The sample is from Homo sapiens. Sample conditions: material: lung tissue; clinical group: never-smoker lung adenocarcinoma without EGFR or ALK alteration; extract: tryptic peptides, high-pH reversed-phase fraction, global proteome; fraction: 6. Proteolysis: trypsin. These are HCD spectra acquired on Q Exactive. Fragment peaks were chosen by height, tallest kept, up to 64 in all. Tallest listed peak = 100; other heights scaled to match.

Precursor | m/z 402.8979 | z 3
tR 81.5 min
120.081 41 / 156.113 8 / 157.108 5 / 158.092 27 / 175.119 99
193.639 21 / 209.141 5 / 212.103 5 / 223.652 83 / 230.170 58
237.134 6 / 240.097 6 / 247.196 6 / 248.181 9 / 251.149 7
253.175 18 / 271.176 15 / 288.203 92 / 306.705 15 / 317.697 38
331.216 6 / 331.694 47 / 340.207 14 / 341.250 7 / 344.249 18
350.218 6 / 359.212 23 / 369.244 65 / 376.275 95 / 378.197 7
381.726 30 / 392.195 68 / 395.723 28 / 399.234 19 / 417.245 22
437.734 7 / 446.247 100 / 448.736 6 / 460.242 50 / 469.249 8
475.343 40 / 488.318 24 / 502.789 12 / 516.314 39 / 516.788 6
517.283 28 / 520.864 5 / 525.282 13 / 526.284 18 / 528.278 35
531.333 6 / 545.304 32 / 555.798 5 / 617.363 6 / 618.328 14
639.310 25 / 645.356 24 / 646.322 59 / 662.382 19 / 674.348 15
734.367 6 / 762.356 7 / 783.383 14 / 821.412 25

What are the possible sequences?
(tmt)-RFEQELR (confidence 0.99)

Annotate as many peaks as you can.
120.081 -> imm(F); 157.108 -> y1-18; 158.092 -> y1-17; 175.119 -> y1; 193.639 -> b1^2; 230.170 -> whole tag; 271.176 -> y2-17; 288.203 -> y2; 331.694 -> b3^2; 395.723 -> b4^2; 399.234 -> y3-18; 417.245 -> y3; 460.242 -> b5^2; 516.314 -> b2-17; 516.788 -> b6^2; 528.278 -> y4-17; 545.304 -> y4; 645.356 -> b3-17; 662.382 -> b3; 674.348 -> y5; 821.412 -> y6

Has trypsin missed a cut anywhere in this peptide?
It contains 1, located after R1.

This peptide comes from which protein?
Laminin subunit alpha-5 (LAMA5, O15230), residues 2965 to 2971.

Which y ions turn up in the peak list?
y1, y2, y3, y4, y5 and y6.

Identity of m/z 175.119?
Ion y1 is the peak at m/z 175.119: the last residue (R), charge 1+.